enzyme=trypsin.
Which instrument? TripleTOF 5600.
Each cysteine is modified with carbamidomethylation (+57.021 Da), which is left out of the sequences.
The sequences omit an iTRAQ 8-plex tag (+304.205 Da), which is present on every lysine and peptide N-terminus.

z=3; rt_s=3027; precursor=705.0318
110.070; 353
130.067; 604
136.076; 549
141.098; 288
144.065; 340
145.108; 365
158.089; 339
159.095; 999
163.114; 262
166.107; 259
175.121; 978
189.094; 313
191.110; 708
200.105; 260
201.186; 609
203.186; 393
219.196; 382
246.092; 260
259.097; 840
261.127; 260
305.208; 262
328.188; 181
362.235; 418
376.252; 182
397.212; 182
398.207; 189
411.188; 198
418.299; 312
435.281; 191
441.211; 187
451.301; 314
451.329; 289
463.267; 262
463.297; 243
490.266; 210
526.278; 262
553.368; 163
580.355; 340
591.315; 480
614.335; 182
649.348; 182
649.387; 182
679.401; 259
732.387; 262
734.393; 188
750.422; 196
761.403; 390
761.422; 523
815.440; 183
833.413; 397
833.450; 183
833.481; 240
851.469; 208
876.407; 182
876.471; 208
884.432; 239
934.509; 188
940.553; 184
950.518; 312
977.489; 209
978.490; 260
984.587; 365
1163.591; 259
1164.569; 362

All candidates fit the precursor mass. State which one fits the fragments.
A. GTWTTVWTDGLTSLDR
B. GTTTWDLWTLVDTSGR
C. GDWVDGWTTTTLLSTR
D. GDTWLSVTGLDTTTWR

It's A: GTWTTVWTDGLTSLDR. b and y ions matched in the spectrum: 10 for A, 3 for B, 2 for C and 2 for D.

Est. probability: 99%
What each peak is: W immonium 159.095 | y1 175.121 | b1 362.235 | a2 435.281 | y4 490.266 | y5 591.315 | b4-18 732.387 | b4 750.422 | y7 761.422 | b5-18 833.450 | b5 851.469 | b6 950.518 | y9 977.489 | y10 1163.591